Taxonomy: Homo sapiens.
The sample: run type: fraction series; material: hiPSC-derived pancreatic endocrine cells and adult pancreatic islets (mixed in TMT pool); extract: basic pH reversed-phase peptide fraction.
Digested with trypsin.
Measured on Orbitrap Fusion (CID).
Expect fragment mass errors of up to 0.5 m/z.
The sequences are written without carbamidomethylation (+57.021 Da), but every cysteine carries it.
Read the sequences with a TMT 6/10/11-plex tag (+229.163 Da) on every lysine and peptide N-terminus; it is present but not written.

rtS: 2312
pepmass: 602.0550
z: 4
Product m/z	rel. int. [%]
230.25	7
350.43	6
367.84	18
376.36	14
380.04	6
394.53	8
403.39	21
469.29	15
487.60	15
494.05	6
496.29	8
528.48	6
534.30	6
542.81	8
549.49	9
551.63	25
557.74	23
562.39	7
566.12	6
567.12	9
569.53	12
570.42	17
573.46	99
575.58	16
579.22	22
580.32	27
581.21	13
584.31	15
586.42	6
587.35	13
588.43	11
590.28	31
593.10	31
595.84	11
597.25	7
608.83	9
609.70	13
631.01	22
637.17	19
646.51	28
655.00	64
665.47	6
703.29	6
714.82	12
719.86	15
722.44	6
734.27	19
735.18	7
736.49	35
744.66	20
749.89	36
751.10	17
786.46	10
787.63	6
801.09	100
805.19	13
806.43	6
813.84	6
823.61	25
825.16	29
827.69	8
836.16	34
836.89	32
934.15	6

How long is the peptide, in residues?
16 amino acid residues.

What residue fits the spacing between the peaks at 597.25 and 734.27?
The spacing comes out at 137.02. That corresponds to histidine (H), residue mass 137.06.

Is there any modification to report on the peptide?
No.

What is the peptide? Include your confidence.
ASVEKGDYYEAHQMYR (prob. 0.99)

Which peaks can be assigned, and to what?
y5^2 = 367.84; y6^2 = 403.39; y3 = 469.29; y8^2 = 549.49; b7^2 = 573.46; y4-H2O = 579.22; y4-NH3 = 580.32; y4-NH3 iso1 = 581.21; y4 = 597.25; y9^2 = 631.01; b8^2 = 655.00; y5 = 734.27; y5 iso1 = 735.18; b9^2 = 736.49; b15^3 = 744.66; b10^2 = 801.09; y6 = 805.19; b11^2 = 836.16